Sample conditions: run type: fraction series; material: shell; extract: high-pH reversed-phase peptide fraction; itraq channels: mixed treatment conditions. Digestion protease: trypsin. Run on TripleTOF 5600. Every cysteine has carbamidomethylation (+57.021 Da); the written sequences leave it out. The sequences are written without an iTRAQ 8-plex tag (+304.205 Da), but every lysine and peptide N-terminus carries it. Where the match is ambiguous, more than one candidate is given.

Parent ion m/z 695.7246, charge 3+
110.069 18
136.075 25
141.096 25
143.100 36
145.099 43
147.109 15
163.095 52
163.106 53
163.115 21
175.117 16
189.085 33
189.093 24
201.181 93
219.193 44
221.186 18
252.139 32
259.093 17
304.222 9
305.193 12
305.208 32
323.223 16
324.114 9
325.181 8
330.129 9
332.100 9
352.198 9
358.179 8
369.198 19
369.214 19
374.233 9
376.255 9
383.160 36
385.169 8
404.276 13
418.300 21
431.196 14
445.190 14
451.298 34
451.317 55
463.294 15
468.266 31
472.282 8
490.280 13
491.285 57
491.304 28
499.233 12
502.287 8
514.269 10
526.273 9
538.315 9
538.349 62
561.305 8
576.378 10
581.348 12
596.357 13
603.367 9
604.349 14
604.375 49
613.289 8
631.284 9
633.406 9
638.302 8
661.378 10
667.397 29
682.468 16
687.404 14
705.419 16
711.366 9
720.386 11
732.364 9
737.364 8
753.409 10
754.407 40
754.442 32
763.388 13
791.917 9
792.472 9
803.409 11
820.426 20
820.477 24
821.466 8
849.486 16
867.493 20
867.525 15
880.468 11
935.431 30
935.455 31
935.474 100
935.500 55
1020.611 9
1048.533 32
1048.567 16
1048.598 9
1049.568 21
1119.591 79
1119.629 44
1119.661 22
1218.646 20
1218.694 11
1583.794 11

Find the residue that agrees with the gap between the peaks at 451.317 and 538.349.
The separation is 87.032, consistent with serine (S) at residue mass 87.032.

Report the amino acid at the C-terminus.
That is lysine (K).

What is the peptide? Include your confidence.
WITDDLAVISESK
Confidence: very high, 99%

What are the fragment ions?
y4-NH3 2+ 369.198
int ITDD 445.190
y1 451.317
a1 463.294
b1 491.285
y2 538.349
a2 576.378
b2 604.375
y3 667.397
b3-H2O 687.404
b3 705.419
y5-H2O 849.486
y5 867.525
b5 935.474
b6 1048.567
b7 1119.591
b8 1218.646

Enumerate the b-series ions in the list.
b1, b2, b3, b5, b6, b7 and b8.

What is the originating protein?
DUF1682 family protein (Ahy_A04g021394, A0A445DKP8), residues 301 to 313 (not unique: other genes encoding it, 1).

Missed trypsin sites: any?
No missed cleavages.

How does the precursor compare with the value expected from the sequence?
The calculated m/z is 695.7278, so the error is -4.6 ppm.